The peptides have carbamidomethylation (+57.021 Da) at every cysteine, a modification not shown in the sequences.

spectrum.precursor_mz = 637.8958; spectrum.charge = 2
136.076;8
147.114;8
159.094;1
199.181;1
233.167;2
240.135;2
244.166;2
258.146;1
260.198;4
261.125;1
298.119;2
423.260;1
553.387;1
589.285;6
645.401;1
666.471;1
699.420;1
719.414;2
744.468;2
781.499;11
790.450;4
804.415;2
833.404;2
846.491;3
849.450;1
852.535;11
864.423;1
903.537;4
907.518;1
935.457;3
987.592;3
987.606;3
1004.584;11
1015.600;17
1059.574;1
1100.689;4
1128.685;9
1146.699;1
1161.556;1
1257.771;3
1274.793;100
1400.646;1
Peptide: RILGLLDAYLK
Probability correct: 99%
PTMs: none
Formula: C60H103N15O15
Calculated mass: 1273.7758 Da
Precursor mass error: +1.0 ppm
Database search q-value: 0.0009
Organism: Homo sapiens
Identified fragments: 136.076 -> Imm-Y, 147.114 -> y1, 260.198 -> y2, 423.260 -> y3, 553.387 -> b5, 666.471 -> b6, 781.499 -> b7, 852.535 -> b8, 987.592 -> y9-H2O, 987.606 -> a9, 1015.600 -> b9, 1100.689 -> a10, 1128.685 -> b10, 1274.793 -> precursor

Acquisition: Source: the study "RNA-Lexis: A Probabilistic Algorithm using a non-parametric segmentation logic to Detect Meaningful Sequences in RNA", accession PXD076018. The sample was sourced from Homo sapiens. Protein cleavage by trypsin. Measurements were performed with Orbitrap Exploris 480 as the instrument. Charge deconvolution was applied to those fragments whose charge was readable.